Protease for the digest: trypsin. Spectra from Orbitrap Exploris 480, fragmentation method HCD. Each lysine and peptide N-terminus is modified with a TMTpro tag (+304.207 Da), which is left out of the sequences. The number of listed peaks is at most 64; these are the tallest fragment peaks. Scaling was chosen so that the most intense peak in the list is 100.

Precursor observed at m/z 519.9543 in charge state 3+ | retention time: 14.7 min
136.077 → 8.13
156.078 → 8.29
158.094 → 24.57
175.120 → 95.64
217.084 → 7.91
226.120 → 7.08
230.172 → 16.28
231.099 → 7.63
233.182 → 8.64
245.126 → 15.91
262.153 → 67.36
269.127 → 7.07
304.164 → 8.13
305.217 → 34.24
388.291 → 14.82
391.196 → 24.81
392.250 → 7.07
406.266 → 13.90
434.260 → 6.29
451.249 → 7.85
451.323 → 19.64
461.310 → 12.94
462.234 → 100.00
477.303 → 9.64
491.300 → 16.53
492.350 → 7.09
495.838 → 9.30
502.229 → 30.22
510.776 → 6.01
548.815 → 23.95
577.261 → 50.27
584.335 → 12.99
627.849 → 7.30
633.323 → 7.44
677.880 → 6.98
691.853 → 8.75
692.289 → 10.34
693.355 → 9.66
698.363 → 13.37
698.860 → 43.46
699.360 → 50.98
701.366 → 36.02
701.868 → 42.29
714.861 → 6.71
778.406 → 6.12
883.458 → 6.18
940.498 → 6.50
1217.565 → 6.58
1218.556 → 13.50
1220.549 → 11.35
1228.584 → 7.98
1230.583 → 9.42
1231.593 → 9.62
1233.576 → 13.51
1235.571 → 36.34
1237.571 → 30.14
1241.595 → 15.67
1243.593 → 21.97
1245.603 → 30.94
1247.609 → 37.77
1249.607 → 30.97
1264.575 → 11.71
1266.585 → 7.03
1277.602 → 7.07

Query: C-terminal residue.
R (arginine).

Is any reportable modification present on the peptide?
No, none.

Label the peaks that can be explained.
158.09 y(1)-17
175.12 y(1)
304.16 y(2)
305.22 intact tag
391.20 y(3)
406.27 a(1)
434.26 b(1)
462.23 y(4)
491.30 b(3)(2+)
548.82 b(4)(2+)
577.26 y(5)
584.34 b(5)(2+)
627.85 b(6)(2+)
692.29 y(6)

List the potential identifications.
EKDDASER (confidence 0.99)

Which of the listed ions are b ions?
b1, b3, b4, b5 and b6.

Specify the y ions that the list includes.
y1, y2, y3, y4, y5 and y6.

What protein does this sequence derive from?
THAP domain-containing protein 1 (Thap1, Q8CHW1), residues 186 to 193.

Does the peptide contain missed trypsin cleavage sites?
1 in total, after K2.